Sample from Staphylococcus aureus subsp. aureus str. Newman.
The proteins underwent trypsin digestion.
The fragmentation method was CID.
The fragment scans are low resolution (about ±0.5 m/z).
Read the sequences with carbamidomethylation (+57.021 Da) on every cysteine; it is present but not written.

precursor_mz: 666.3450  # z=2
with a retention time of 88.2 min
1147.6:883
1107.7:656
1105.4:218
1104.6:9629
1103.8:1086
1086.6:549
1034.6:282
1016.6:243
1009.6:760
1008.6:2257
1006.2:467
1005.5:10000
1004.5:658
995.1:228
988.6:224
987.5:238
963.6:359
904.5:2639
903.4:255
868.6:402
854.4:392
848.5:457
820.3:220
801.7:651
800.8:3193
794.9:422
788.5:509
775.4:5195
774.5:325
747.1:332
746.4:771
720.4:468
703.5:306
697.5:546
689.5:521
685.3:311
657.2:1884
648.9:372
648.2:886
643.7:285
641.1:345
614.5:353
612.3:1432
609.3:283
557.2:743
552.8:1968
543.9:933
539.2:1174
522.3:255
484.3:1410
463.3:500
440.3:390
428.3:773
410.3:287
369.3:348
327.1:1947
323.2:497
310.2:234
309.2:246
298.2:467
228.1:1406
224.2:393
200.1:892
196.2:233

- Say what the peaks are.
  200.1: a_2+
228.1: b_2+
298.2: y_2+
309.2: b_3-H2O+
327.1: b_3+
369.3: y_3+
410.3: b_4-H2O+
428.3: b_4+
484.3: y_4+
539.2: b_5-H2O+
543.9: y_9-H2O++
552.8: y_9++
557.2: b_5+
612.3: y_5+
657.2: precursor-H2O++
720.4: b_6+
775.4: y_6+
848.5: b_7+
904.5: y_7+
963.6: b_8+
987.5: y_8-H2O+
1005.5: y_8+
1016.6: b_9-H2O+
1034.6: b_9+
1086.6: y_9-H2O+
1104.6: y_9+
1147.6: b_10+

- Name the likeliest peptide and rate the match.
  NIVTEYQDALR(+10) (prob. 99%)

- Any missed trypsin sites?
  It has none.

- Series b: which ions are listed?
  b2, b3, b4, b5, b6, b7, b8, b9 and b10.